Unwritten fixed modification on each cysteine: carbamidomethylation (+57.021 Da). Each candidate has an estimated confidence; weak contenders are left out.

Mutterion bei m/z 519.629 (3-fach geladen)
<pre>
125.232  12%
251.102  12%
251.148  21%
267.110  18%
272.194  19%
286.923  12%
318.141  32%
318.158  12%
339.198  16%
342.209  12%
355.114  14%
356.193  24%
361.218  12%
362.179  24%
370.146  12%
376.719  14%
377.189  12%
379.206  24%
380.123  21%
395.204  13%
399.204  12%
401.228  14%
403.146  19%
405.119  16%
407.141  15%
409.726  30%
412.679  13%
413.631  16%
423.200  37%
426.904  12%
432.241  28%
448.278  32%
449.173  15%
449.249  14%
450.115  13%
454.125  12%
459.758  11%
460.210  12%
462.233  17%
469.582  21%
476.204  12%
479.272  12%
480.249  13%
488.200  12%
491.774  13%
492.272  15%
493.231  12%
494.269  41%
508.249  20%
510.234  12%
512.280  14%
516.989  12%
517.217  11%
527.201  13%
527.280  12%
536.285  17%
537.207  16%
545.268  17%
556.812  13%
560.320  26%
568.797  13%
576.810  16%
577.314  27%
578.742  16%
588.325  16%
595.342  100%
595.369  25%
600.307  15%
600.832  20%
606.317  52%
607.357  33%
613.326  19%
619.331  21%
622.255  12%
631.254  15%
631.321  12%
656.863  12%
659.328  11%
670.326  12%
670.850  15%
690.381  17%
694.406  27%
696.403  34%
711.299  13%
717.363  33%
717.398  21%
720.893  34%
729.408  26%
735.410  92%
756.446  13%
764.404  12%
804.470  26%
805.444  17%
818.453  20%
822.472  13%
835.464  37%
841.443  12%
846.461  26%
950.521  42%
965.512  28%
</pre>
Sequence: VKEHLQQVFSTLK
How sure: 0.99
Alternatives: none in contention
Mods: none; Molecular formula: C71H117N19O20; Matched intensity: 35%; Bond coverage: 8 of 12; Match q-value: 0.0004; Order taken from the database: K2-E3, S10-K13
Peaks accounted for: 339.198 b(3)-H2O, 356.193 QQV internal, 377.189 KEH-H2O internal, 379.206 HLQ internal, 395.204 KEH internal, 432.241 b(7)++, 448.278 y(4), 462.233 QVFS internal, 494.269 b(4), 508.249 EHLQ internal, 595.342 y(5), 600.832 y(10)++, 607.357 b(5), 694.406 y(6), 717.398 b(6)-H2O, 720.893 y(12)-NH3++, 729.408 y(12)++, 735.410 b(6), 804.470 y(7)-H2O, 805.444 y(7)-NH3, 822.472 y(7), 846.461 b(7)-NH3, 950.521 y(8)

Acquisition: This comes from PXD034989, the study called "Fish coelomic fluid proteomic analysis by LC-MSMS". Cleaved with trypsin. Instrument: timsTOF Pro.